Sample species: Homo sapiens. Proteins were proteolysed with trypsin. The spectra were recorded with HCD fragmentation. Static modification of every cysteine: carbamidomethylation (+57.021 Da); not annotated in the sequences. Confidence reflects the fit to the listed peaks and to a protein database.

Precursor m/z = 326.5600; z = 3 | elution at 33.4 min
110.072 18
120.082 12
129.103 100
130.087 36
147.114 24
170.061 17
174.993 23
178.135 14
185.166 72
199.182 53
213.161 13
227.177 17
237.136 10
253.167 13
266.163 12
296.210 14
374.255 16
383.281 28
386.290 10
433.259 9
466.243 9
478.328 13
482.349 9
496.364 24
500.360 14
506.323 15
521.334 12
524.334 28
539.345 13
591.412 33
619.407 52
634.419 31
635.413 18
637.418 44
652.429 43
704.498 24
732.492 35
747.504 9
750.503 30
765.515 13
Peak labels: 110.072 H immonium; 129.103 y1-H2O; 130.087 y1-NH3; 147.114 y1; 185.166 a2; 213.161 b2; 266.163 y2-H2O; 383.281 internal LLR; 482.349 internal LLRV; 496.364 internal LLLR; 506.323 internal LRVH; 521.334 y4-H2O; 539.345 y4; 652.429 y5; 765.515 y6
Peptide matches:
1. VLLLRVHK 0.99
Modified residues: none | Mass error: +3.7 ppm | Share of listed intensity explained: 44% | Backbone bonds with an ion: 4 of 7 | From protein: Polyunsaturated fatty acid lipoxygenase ALOX15B (ALOX15B, O15296) | Organism: Homo sapiens | Neutral mass: 976.658 Da | Stretches of unproven order: V1-L2, R5-H7